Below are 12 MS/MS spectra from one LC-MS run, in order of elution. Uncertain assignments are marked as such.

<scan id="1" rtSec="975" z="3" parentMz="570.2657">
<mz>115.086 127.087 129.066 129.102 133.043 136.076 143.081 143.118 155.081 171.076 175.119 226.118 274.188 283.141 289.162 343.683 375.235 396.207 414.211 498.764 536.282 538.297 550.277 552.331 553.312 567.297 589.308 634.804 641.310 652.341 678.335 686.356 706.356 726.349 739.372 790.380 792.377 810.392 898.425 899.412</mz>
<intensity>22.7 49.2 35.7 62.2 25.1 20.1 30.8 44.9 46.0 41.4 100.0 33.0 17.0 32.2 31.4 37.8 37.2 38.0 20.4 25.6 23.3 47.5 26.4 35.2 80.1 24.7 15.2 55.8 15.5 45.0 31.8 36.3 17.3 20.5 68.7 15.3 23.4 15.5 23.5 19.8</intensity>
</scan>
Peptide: EQRPGQNC[+57.0215]SNYTVR (confident)
Mods: carbamidomethylation on C8; Calculated monoisotopic mass: 1707.7747 Da; Explained intensity: 43%; Protein: Cartilage intermediate layer protein 1 (CILP, O75339); Organism: Homo sapiens
Ion assignments: y1 175.119, y2 274.188, y3 375.235, y4 538.297, y5 652.341, y6 739.372, y7 899.412, y12^2+ 726.349, y13^2+ 790.380, b3 414.211, b7 810.392, b3-18 396.207, b5-18 550.277, b6-18 678.335, b7-18 792.377, internal PGQ 283.141, Imm-C(cam) 133.043, Imm-Y 136.076

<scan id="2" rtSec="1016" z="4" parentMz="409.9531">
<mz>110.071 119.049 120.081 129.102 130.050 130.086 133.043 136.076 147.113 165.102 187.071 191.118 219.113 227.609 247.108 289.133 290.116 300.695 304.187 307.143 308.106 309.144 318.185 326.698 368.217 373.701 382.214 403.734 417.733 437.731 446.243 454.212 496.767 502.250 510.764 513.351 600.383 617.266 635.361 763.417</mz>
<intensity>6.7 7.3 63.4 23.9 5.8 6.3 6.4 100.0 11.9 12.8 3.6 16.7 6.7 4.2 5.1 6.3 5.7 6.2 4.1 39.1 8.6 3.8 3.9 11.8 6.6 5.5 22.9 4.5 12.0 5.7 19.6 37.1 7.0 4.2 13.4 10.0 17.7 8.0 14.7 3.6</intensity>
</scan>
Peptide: KLQQHQAGEYFC[+57.0215]K (confident)
Mods: carbamidomethylation on C12; Calculated monoisotopic mass: 1635.7828 Da; Explained intensity: 77%; Protein: Cartilage intermediate layer protein 1 (CILP, O75339); Organism: Homo sapiens
Ion assignments: y1 147.113, y2 307.143, y3 454.212, y3^2+ 227.609, y4^2+ 309.144, b5 635.361, b5^2+ 318.185, b6 763.417, b6^2+ 382.214, b7^2+ 417.733, b8^2+ 446.243, b9^2+ 510.764, y1-18 129.102, y1-17 130.086, y2-18 289.133, y2-17 290.116, b6-17^2+ 373.701, b8-17^2+ 437.731, b9-17^2+ 502.250, internal GE 187.071, internal FC[+57.0215] 308.106, Imm-H 110.071, Imm-F 120.081, Imm-C(cam) 133.043, Imm-Y 136.076

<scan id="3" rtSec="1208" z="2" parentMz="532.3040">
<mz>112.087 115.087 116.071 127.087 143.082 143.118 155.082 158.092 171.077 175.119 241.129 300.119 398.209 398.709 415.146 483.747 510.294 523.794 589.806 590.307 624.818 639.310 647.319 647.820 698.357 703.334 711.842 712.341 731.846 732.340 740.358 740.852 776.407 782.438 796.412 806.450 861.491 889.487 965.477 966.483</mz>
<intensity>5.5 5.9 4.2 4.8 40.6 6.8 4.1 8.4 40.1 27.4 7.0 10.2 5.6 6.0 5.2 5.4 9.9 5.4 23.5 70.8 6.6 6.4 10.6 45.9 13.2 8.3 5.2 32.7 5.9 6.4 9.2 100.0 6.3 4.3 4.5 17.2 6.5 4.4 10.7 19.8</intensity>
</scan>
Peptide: TRGQLYGLR (fairly confident)
Mods: none; Calculated monoisotopic mass: 1062.5934 Da; Explained intensity: 14%; Protein: Cartilage intermediate layer protein 2 (CILP2, Q8IUL8); Organism: Homo sapiens
Ion assignments: y1 175.119, y7 806.450, b7 776.407, b8 889.487, y1-17 158.092, b2-17 241.129, a8 861.491, precursor-17^2+ 523.794, Imm-R-17 112.087

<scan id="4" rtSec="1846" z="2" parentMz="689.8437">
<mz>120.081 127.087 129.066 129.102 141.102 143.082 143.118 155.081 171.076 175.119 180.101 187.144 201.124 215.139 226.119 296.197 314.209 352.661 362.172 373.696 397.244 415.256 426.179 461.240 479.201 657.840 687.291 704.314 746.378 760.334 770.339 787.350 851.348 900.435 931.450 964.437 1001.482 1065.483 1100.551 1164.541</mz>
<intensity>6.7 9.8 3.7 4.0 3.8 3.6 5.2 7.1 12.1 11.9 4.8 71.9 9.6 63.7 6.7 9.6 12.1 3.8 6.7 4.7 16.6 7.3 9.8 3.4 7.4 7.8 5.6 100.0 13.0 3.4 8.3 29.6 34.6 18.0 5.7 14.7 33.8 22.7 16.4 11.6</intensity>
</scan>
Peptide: TLVTIM[+15.9949]PQGSC[+57.0215]R (confident)
Mods: oxidation on M6 and carbamidomethylation on C11; Calculated monoisotopic mass: 1377.6745 Da; Explained intensity: 84%; Protein: Cartilage intermediate layer protein 2 (CILP2, Q8IUL8); Organism: Homo sapiens
Ion assignments: y1 175.119, y4 479.201, y6 704.314, y6^2+ 352.661, y7 851.348, y7^2+ 426.179, y8 964.437, y9 1065.483, y10 1164.541, b2 215.139, b3 314.209, b4 415.256, y6-17 687.291, y7-64 787.350, y8-64 900.435, y9-64 1001.482, y10-64 1100.551, b3-18 296.197, b4-18 397.244, a2 187.144, internal VT 201.124, internal PQ 226.119, internal TIM[+15.9949] 362.172, internal VTIM[+15.9949] 461.240

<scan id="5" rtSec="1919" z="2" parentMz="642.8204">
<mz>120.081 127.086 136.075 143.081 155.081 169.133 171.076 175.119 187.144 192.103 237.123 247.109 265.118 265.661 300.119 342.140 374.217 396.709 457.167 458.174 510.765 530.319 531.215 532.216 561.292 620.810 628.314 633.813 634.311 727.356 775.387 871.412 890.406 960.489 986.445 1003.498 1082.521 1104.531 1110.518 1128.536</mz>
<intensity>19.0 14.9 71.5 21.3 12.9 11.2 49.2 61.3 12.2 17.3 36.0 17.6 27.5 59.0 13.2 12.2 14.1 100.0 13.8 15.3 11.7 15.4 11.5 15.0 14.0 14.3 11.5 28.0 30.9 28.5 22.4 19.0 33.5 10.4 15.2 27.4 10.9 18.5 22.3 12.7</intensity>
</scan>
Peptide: YTLDFDRAQR (confident)
Mods: none; Calculated monoisotopic mass: 1283.6258 Da; Explained intensity: 61%; Protein: Aggrecan core protein (ACAN, P16112); Organism: Homo sapiens
Ion assignments: y1 175.119, y3 374.217, y4 530.319, y6^2+ 396.709, y8^2+ 510.765, y9^2+ 561.292, b2 265.118, b9 1110.518, y5-17 628.314, y6-17 775.387, y7-17 890.406, y8-17 1003.498, y9-17 1104.531, b2-18 247.109, a2 237.123, a9 1082.521, precursor-18^2+ 633.813, precursor-17^2+ 634.311, Imm-F 120.081, Imm-Y 136.075

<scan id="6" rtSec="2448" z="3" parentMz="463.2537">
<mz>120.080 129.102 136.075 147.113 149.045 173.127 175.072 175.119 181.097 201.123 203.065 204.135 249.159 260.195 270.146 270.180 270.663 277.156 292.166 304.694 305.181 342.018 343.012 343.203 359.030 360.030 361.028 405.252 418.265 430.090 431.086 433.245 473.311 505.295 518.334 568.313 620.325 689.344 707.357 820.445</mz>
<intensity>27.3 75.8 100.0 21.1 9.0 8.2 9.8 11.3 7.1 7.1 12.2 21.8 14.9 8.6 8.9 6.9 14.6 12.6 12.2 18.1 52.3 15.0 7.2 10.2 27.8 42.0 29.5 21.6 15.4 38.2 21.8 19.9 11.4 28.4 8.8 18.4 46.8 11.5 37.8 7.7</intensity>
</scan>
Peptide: YKIYLSDSLTGK (confident)
Mods: none; Calculated monoisotopic mass: 1386.7395 Da; Explained intensity: 61%; Protein: Target of Nesh-SH3 (ABI3BP, Q7Z7G0); Organism: Homo sapiens
Ion assignments: y1 147.113, y2 204.135, y3 305.181, y4 418.265, y5 505.295, y6 620.325, y7 707.357, y8 820.445, b2 292.166, b3 405.252, b4 568.313, y1-18 129.102, y4-17^2+ 201.123, y7-18 689.344, internal SD-28 175.072, internal SD 203.065, internal IY-28 249.159, internal IY 277.156, internal KIYL 518.334, Imm-Y 136.075

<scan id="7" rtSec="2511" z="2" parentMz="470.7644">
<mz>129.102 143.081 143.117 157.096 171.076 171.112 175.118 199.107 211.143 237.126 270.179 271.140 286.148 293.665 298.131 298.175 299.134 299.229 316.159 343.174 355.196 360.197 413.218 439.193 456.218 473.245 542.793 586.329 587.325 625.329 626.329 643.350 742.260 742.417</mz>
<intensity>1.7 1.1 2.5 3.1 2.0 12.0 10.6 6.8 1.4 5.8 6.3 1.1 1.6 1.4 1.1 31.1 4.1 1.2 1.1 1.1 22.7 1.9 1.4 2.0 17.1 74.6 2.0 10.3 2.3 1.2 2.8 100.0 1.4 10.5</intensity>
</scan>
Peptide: LSPGPGSGLR (leaning)
Ion assignments: y1 175.118, y6 586.329, y6^2+ 293.665, y7 643.350, b3 298.175, b4 355.196, y7-17 626.329, a3 270.179, internal GL-28 143.117, internal GL 171.112, internal GPGS 299.134

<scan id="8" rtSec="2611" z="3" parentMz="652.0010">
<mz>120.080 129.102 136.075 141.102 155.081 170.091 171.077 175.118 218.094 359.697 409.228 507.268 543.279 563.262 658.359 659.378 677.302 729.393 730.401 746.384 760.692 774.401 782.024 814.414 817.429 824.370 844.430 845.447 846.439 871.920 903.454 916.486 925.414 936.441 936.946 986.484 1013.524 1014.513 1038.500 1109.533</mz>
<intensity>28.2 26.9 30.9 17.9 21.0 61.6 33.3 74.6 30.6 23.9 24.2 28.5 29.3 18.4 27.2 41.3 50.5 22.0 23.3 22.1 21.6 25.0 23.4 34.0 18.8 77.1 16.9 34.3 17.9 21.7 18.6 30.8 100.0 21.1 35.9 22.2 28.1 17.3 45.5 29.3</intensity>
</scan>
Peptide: IM[+15.9949]KSNVGVALTFNC[+57.0215]VER (confident)
Mods: oxidation on M2 and carbamidomethylation on C14; Calculated monoisotopic mass: 1952.9812 Da; Explained intensity: 40%; Protein: Cartilage intermediate layer protein 1 (CILP, O75339); Organism: Homo sapiens
Ion assignments: y1 175.118, y4 563.262, y5 677.302, y6 824.370, y7 925.414, y8 1038.500, y9 1109.533, b7 746.384, b8 845.447, b9 916.486, Imm-F 120.080

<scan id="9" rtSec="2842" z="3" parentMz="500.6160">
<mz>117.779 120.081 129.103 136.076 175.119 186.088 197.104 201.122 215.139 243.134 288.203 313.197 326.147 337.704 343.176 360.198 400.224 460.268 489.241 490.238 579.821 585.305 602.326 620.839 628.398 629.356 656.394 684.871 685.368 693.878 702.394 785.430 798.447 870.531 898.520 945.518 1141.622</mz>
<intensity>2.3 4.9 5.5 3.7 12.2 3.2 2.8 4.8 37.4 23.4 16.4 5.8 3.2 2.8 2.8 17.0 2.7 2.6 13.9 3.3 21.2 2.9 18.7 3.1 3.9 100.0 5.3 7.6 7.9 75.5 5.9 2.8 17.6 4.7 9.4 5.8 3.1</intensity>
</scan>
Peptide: IEVGRFPVLEGQR (confident)
Mods: none; Calculated monoisotopic mass: 1498.8256 Da; Explained intensity: 86%; Protein: Sulfhydryl oxidase 1 (QSOX1, O00391); Organism: Homo sapiens
Ion assignments: y1 175.119, y3 360.198, y4 489.241, y5 602.326, y7 798.447, y8 945.518, y10^2+ 579.821, y11^2+ 629.356, y12^2+ 693.878, b2 243.134, b6 702.394, b7^2+ 400.224, b8 898.520, y3-17 343.176, y5-17 585.305, y11-17^2+ 620.839, y12-18^2+ 684.871, b6-17 685.368, a2 215.139, internal GQ 186.088, internal VGR 313.197, internal VGRF 460.268, Imm-F 120.081

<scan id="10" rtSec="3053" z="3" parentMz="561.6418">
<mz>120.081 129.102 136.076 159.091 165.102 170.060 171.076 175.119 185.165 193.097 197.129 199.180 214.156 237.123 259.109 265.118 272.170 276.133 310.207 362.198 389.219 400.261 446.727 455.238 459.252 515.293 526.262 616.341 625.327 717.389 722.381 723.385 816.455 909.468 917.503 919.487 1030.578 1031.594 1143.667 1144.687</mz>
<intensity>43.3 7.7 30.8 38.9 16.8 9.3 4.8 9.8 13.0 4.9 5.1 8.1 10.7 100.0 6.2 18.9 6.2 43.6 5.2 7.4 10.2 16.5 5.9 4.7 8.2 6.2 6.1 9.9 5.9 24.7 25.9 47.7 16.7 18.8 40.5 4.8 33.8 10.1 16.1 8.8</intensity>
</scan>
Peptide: TYFQIITVTTDKPR (confident)
Mods: none; Calculated monoisotopic mass: 1681.9039 Da; Explained intensity: 61%; Protein: Inter-alpha-trypsin inhibitor heavy chain H6 (ITIH6, Q6UXX5); Organism: Homo sapiens
Ion assignments: y1 175.119, y2 272.170, y3 400.261, y4 515.293, y5 616.341, y6 717.389, y7 816.455, y8 917.503, y8^2+ 459.252, y9 1030.578, y10 1143.667, b2 265.118, a2 237.123, internal FQ 276.133, internal FQI 389.219, Imm-F 120.081, Imm-Y 136.076

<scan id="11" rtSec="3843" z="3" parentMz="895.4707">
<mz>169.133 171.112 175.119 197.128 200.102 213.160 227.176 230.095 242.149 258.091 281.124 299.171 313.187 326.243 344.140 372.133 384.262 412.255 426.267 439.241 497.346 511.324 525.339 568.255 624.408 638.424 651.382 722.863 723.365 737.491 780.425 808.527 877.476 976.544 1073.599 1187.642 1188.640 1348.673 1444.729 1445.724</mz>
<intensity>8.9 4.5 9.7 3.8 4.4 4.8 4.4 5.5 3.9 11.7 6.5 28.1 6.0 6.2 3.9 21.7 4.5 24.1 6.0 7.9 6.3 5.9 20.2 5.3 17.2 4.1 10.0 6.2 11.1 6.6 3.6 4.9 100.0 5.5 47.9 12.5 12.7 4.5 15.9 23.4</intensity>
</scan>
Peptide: VAQLIVIASDETPC[+57.0215]NPVPESYLIR (confident)
Mods: carbamidomethylation on C14; Calculated monoisotopic mass: 2683.3891 Da; Explained intensity: 93%; Protein: Cartilage intermediate layer protein 1 (CILP, O75339); Organism: Homo sapiens
Ion assignments: y1 175.119, y5 651.382, y6 780.425, y7 877.476, y7^2+ 439.241, y8 976.544, y9 1073.599, y10 1187.642, y12 1444.729, y12^2+ 722.863, b2 171.112, b3 299.171, b4 412.255, b5 525.339, b6 624.408, b7 737.491, b8 808.527, y3-17 384.262, a5 497.346, internal PV-28 169.133, internal PV 197.128, internal AQ 200.102, internal IV 213.160, internal LI 227.176, internal PC[+57.0215]-28 230.095, internal QL 242.149, internal PC[+57.0215] 258.091, internal AQL 313.187, internal LIV 326.243, internal PC[+57.0215]N 372.133, internal AQLI 426.267, internal PC[+57.0215]NPV 568.255, y10 iso1 1188.640, y12 iso1 1445.724

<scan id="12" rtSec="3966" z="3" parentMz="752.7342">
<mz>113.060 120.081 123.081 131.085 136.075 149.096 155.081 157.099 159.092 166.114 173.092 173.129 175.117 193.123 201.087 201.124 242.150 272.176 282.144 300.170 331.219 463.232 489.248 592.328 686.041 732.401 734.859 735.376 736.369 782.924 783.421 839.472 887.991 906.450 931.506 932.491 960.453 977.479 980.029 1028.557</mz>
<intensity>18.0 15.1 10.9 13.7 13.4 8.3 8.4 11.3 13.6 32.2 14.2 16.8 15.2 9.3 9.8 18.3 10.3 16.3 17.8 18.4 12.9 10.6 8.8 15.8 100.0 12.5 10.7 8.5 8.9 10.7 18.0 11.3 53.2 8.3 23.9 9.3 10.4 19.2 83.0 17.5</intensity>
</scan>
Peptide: EAPPSPLTSLALLEEYVDRR (fairly confident)
Mods: none; Calculated monoisotopic mass: 2255.1798 Da; Explained intensity: 65%; Protein: EMILIN-3 (EMILIN3, Q9NT22); Organism: Homo sapiens
Ion assignments: y1 175.117, y2 331.219, y2^2+ 166.114, y12^2+ 732.401, y13^2+ 782.924, y14^2+ 839.472, y15^2+ 887.991, y16^2+ 931.506, y17^2+ 980.029, y18^2+ 1028.557, y18^3+ 686.041, b2 201.087, a2 173.092, internal SL-28 173.129, internal SL 201.124, internal PPS 282.144, Imm-Y 136.075, y13^2+ iso1 783.421

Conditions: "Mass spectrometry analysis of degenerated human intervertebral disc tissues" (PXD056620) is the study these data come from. Material from Homo sapiens was analysed. Degenerated human intervertebral disc tissues from patients undergoing surgery for low back pain were graded histologically as mild or severe degeneration. Label-free proteomics compared protein abundance between the two groups, with matched plasma also analysed. The sample: material: intervertebral disc; clinical group: degenerative disc disease. Proteolysis was carried out with trypsin. Measured on Q Exactive HF (HCD).